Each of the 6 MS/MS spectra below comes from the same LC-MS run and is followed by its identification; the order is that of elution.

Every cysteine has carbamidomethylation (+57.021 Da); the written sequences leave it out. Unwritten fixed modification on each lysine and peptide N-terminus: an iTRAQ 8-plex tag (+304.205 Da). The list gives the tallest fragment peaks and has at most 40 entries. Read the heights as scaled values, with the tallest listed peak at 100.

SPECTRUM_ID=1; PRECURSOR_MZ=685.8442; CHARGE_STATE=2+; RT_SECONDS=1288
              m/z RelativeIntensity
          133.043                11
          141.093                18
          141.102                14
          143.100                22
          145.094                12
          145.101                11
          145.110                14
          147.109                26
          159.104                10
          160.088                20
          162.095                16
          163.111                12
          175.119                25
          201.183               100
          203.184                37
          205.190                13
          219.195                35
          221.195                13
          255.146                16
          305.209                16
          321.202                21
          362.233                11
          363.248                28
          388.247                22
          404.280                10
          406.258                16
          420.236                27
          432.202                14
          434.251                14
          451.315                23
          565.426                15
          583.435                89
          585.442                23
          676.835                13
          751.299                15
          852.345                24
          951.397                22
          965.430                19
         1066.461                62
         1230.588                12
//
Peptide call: TITGMCNNR
Probability: 0.90
Close rivals: n/a
Explained intensity: 13%
Bond coverage: 4 of 8
Peak annotations: {"133.043": "Imm-C(cam)", "175.119": "y1", "406.258": "b1", "676.835": "prec-H2O 2+", "751.299": "y6", "852.345": "y7", "965.430": "y8"}

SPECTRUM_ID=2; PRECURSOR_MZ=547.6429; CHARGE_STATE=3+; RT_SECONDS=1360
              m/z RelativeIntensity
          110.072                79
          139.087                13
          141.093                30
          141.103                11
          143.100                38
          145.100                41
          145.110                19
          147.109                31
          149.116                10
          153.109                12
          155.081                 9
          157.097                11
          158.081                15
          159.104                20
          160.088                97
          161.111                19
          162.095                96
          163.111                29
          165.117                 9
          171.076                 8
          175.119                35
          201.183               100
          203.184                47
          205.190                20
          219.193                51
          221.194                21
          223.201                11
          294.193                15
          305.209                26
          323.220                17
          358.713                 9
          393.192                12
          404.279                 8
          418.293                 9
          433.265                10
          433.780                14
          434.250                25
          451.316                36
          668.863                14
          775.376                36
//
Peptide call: EKPGVESMR
Probability: 0.90
Close rivals: n/a
Explained intensity: 11%
Bond coverage: 4 of 8
Peak annotations: {"175.119": "y1", "393.192": "y3", "433.780": "b2 2+", "434.250": "b1", "775.376": "y7"}

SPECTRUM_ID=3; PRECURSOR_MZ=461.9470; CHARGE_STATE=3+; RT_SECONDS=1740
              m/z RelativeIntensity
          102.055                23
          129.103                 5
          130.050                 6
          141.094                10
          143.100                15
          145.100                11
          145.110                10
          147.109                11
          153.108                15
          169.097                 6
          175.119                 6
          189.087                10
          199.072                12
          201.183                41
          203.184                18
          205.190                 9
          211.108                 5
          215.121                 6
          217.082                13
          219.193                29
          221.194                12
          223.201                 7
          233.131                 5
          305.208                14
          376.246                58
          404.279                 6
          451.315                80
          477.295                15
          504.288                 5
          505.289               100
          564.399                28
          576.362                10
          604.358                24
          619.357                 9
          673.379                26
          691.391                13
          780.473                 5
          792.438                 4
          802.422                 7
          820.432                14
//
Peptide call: AEVSELK
Probability: 0.99
Close rivals: n/a
Explained intensity: 65%
Bond coverage: 6 of 6
Peak annotations: {"102.055": "Imm-E", "189.087": "int. SE-CO", "199.072": "int. SE-H2O", "217.082": "int. SE", "305.208": "tag ion", "376.246": "b1", "451.315": "y1", "477.295": "a2", "505.289": "b2", "564.399": "y2", "576.362": "a3", "604.358": "b3", "673.379": "b4-H2O", "691.391": "b4", "780.473": "y4", "792.438": "a5", "802.422": "b5-H2O", "820.432": "b5"}

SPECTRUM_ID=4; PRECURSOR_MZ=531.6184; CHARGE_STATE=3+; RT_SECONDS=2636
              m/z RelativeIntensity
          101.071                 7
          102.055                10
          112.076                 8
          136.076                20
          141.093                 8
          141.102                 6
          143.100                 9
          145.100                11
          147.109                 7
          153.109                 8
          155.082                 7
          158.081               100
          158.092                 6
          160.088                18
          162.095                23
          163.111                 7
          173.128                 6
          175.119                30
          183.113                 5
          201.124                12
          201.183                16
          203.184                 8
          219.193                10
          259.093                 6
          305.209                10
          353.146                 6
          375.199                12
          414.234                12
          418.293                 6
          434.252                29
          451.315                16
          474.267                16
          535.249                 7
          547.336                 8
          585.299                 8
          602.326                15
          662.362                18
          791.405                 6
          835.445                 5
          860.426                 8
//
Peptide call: ELDESLQVAER
Probability: 0.99
Close rivals: n/a
Explained intensity: 35%
Bond coverage: 8 of 10
Peak annotations: {"101.071": "Imm-Q", "102.055": "Imm-E", "158.092": "y1-NH3", "175.119": "y1", "305.209": "tag ion", "375.199": "y3", "434.252": "b1", "474.267": "y4", "547.336": "b2", "585.299": "y5-NH3", "602.326": "y5", "662.362": "b3", "791.405": "b4", "860.426": "b5-H2O"}

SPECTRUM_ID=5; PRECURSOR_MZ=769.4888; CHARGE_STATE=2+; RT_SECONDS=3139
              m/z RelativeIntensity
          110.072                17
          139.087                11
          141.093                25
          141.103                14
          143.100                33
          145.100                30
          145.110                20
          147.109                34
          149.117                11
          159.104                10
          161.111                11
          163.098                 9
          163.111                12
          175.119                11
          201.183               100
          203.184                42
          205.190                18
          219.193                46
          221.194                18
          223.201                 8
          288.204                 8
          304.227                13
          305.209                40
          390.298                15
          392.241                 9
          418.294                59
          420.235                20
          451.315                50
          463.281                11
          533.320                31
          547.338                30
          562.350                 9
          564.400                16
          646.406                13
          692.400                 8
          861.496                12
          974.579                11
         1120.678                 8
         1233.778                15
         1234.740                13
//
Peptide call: IEVSQLLK
Probability: 0.95
Close rivals: n/a
Explained intensity: 29%
Bond coverage: 6 of 7
Peak annotations: {"305.209": "tag ion", "390.298": "a1", "418.294": "b1", "451.315": "y1", "547.338": "b2", "564.400": "y2", "646.406": "b3", "861.496": "b5", "974.579": "b6", "1120.678": "y7"}

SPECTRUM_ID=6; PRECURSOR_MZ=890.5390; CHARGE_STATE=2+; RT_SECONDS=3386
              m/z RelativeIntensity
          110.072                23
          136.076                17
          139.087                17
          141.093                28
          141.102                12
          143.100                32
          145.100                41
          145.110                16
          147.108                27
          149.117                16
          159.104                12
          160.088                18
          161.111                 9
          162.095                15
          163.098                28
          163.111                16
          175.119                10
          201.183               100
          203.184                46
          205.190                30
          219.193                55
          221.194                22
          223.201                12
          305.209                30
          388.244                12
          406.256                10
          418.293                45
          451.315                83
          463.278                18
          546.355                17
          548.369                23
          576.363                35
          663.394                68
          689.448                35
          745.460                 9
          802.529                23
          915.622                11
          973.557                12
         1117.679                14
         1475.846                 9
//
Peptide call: TGLLLLSDPDK
Probability: 0.99
Close rivals: n/a
Explained intensity: 33%
Bond coverage: 8 of 10
Peak annotations: {"305.209": "tag ion", "406.256": "b1", "451.315": "y1", "463.278": "b2", "548.369": "a3", "576.363": "b3", "663.394": "y3", "689.448": "b4", "802.529": "b5", "915.622": "b6", "1117.679": "b8"}

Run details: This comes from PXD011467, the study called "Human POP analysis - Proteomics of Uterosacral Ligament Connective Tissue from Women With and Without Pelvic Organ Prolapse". Sample source (organism): Homo sapiens. Experimental condition: material: uterosacral ligament connective tissue. The sample was digested using trypsin. The instrument in this experiment was Q Exactive.